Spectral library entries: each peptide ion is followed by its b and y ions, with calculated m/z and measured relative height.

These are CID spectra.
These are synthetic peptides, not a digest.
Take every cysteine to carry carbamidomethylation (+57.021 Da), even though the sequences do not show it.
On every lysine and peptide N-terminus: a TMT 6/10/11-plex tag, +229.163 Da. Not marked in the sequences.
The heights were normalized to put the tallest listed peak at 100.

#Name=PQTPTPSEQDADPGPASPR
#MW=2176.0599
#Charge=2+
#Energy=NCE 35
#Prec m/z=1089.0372
Product m/z|Abundance|ion
455.282|2.0|b(2)
556.329|4.0|b(3)
663.800|3.0|y(13)²⁺
681.368|100.0|y(7)
754.430|4.0|b(5)
867.432|4.0|y(9)
1067.557|3.0|b(8)
1310.643|11.0|b(10)
1423.645|2.0|y(14)
1496.707|76.0|b(12)
1621.745|4.0|y(16)
//

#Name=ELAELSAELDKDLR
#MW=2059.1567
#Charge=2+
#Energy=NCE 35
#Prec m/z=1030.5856
Product m/z|Abundance|ion
288.203|8.0|y(2)
359.213|14.0|b(1)
403.230|1.0|y(3)
472.297|17.0|b(2)
543.334|18.0|b(3)
672.377|44.0|b(4)
694.901|6.0|y(10)²⁺
759.422|11.0|y(11)²⁺
760.488|100.0|y(4)
785.461|29.0|b(5)
794.941|4.0|y(12)²⁺
829.474|3.0|b(11)²⁺
851.483|17.0|y(13)²⁺
872.493|17.0|b(6)
875.515|12.0|y(5)
886.988|20.0|b(12)²⁺
943.530|27.0|b(7)
988.599|34.0|y(6)
1072.572|27.0|b(8)
1117.641|9.0|y(7)
1185.656|8.0|b(9)
1188.679|17.0|y(8)
1275.711|34.0|y(9)
1300.683|83.0|b(10)
1388.795|26.0|y(10)
1517.837|12.0|y(11)
1588.874|13.0|y(12)
1657.941|4.0|b(11)
1701.958|16.0|y(13)
1772.968|82.0|b(12)
1886.052|6.0|b(13)
//

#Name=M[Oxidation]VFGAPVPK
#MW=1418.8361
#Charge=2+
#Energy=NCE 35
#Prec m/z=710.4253
Product m/z|Abundance|ion
376.276|8.0|y(1)
377.206|12.0|b(1)
472.792|5.0|y(7)²⁺
473.328|100.0|y(2)
476.274|10.0|b(2)
572.397|2.0|y(3)
623.342|11.0|b(3)
669.450|57.0|y(4)
680.364|13.0|b(4)
740.487|6.0|y(5)
751.401|38.0|b(5)
797.508|18.0|y(6)
848.454|1.0|b(6)
944.577|21.0|y(7)
947.522|40.0|b(7)
1043.645|15.0|y(8)
1044.575|7.0|b(8)
//

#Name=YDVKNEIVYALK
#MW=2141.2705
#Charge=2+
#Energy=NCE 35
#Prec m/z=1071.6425
Product m/z|Abundance|ion
376.276|17.0|y(1)
393.234|5.0|b(1)
489.360|17.0|y(2)
508.260|19.0|b(2)
560.397|19.0|y(3)
604.340|6.0|b(6)²⁺
607.329|6.0|b(3)
660.882|9.0|b(7)²⁺
710.416|13.0|b(8)²⁺
723.460|33.0|y(4)
768.482|10.0|y(9)²⁺
791.948|19.0|b(9)²⁺
818.016|100.0|y(10)²⁺
822.529|22.0|y(5)
827.466|27.0|b(10)²⁺
875.529|18.0|y(11)²⁺
884.008|9.0|b(11)²⁺
935.613|19.0|y(6)
964.587|14.0|b(4)
1064.655|4.0|y(7)
1078.630|5.0|b(5)
1178.698|13.0|y(8)
1207.672|20.0|b(6)
1320.756|26.0|b(7)
1419.825|31.0|b(8)
1535.956|8.0|y(9)
1582.888|18.0|b(9)
1635.025|17.0|y(10)
1653.925|20.0|b(10)
1750.052|6.0|y(11)
1767.009|19.0|b(11)
//

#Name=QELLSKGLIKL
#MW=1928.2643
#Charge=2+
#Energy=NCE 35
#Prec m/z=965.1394
Product m/z|Abundance|ion
358.229|7.0|b(1)
386.778|2.0|y(5)²⁺
487.271|19.0|b(2)
489.360|26.0|y(2)
565.407|2.0|y(6)²⁺
579.368|1.0|b(6)²⁺
600.355|24.0|b(3)
602.444|13.0|y(3)
607.879|5.0|b(7)²⁺
608.923|8.0|y(7)²⁺
664.421|11.0|b(8)²⁺
665.465|7.0|y(8)²⁺
713.440|25.0|b(4)
715.528|5.0|y(4)
720.963|12.0|b(9)²⁺
722.007|14.0|y(9)²⁺
772.549|33.0|y(5)
786.529|15.0|y(10)²⁺
800.472|10.0|b(5)
899.592|100.0|b(10)²⁺
1129.807|14.0|y(6)
1157.729|15.0|b(6)
1214.751|7.0|b(7)
1216.839|33.0|y(7)
1327.835|19.0|b(8)
1329.923|15.0|y(8)
1440.919|29.0|b(9)
1443.007|13.0|y(9)
1572.050|7.0|y(10)
//

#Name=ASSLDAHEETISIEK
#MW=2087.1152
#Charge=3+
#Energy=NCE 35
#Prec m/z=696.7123
Product m/z|Abundance|ion
301.207|2.0|b(1)
376.276|34.0|y(1)
388.239|1.0|b(2)
409.763|1.0|y(5)²⁺
456.243|13.0|b(7)²⁺
460.287|1.0|y(6)²⁺
475.271|1.0|b(3)
505.318|82.0|y(2)
520.764|38.0|b(8)²⁺
585.285|48.0|b(9)²⁺
588.355|4.0|b(4)
589.329|3.0|y(8)²⁺
618.402|38.0|y(3)
635.809|77.0|b(10)²⁺
657.859|13.0|y(9)²⁺
703.382|41.0|b(5)
705.434|100.0|y(4)
735.867|26.0|b(12)²⁺
750.891|3.0|y(11)²⁺
774.419|18.0|b(6)
792.409|7.0|b(13)²⁺
807.433|2.0|y(12)²⁺
818.518|24.0|y(5)
850.949|1.0|y(13)²⁺
856.931|22.0|b(14)²⁺
894.465|1.0|y(14)²⁺
911.478|7.0|b(7)
919.566|21.0|y(6)
1040.521|1.0|b(8)
1048.609|14.0|y(7)
1177.651|9.0|y(8)
//